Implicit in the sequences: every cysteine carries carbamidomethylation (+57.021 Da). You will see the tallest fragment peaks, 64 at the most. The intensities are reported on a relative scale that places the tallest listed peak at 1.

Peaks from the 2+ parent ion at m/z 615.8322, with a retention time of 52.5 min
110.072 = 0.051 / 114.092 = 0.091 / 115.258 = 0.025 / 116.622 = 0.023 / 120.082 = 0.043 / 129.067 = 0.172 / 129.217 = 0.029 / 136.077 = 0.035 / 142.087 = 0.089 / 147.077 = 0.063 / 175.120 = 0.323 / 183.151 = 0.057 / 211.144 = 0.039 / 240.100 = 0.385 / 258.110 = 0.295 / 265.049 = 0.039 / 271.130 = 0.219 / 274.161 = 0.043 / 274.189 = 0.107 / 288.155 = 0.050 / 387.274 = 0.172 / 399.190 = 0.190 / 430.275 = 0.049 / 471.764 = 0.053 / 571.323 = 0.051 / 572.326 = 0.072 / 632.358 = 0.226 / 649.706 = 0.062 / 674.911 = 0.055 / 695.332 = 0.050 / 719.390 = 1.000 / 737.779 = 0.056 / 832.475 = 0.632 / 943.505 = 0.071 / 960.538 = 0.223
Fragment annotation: {"175.120": "y1", "274.189": "y2", "387.274": "y3", "632.358": "y5", "719.390": "y6", "832.475": "y7", "960.538": "y8", "142.087": "b1", "271.130": "b2", "399.190": "b3", "943.505": "y8-NH3", "471.764": "y8-H2O++", "114.092": "a1", "240.100": "EQ-H2O internal", "258.110": "EQ internal"}
What it could be:
* [Acetyl]-VEQLSNMIVR (99%)
PTMs: acetylation on the N-terminus
Error: +4.9 ppm
Bond coverage: 8 of 9
Source protein: Transforming growth factor beta-1 proprotein (TGFB1, P01137)
Position in protein: 376-385
Protein's organism: Homo sapiens
Precursor neutral mass: 1229.650 Da
Order taken from the database: N6-M7

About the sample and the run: The sample was prepared from Homo sapiens. Proteolytic enzyme: trypsin. These are HCD spectra.